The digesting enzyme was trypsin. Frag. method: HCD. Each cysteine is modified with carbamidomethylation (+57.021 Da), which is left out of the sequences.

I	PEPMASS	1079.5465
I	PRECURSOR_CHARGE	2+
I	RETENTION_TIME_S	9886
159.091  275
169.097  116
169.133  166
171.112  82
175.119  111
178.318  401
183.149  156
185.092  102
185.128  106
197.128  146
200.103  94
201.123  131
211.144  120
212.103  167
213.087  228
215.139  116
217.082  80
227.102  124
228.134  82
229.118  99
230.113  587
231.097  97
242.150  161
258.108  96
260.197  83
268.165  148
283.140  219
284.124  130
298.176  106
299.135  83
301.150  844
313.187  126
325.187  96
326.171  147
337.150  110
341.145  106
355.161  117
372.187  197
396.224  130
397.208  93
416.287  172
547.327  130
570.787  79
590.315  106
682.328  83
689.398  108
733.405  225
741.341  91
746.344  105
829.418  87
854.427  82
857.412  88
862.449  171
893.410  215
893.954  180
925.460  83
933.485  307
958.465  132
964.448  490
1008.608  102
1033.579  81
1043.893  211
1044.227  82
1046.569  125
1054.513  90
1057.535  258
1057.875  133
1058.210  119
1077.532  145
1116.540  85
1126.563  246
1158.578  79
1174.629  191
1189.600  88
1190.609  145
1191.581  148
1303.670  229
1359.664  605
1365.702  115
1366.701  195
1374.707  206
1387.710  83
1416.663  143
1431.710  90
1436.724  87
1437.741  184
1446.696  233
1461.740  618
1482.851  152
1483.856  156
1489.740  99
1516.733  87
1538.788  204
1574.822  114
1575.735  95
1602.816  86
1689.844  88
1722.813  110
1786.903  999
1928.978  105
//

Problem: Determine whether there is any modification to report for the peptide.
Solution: None to report.

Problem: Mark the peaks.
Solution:
y2 +LK 260.197
y4 +GV 416.287
y5 +M 547.327
y6 +W 733.405
y7 +E 862.449
y8 +A 933.485
y9 +L 1046.569
y10 +Q 1174.629
y11 +E 1303.670
y12 +A 1374.707
y13 +S 1461.740
y14 +I 1574.822
y15 +D 1689.844
y16 +P 1786.903
y16^2 893.954
y18 +AA 1928.978
b2 +TQ 230.113
b3 +A 301.150
b4 +A 372.187
b2-18 212.103
b2-17 213.087
b3-18 283.140
b3-17 284.124
b4-17 355.161
int. QLA 313.187
int. PDI 326.171
int. APDI 397.208
W immonium 159.091

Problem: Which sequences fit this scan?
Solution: TQAAPDISAEQLAEWMGVLK (99%)

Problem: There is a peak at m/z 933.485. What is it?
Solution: The identity of the m/z 933.485 peak is y8: the last 8 residues (AEWMGVLK), charge 1+.

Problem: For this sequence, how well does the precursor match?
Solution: Theoretical m/z = 1079.5461, thus error = +0.4 ppm.

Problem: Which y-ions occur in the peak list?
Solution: y2, y4, y5, y6, y7, y8, y9, y10, y11, y12, y13, y14, y15, y16 and y18.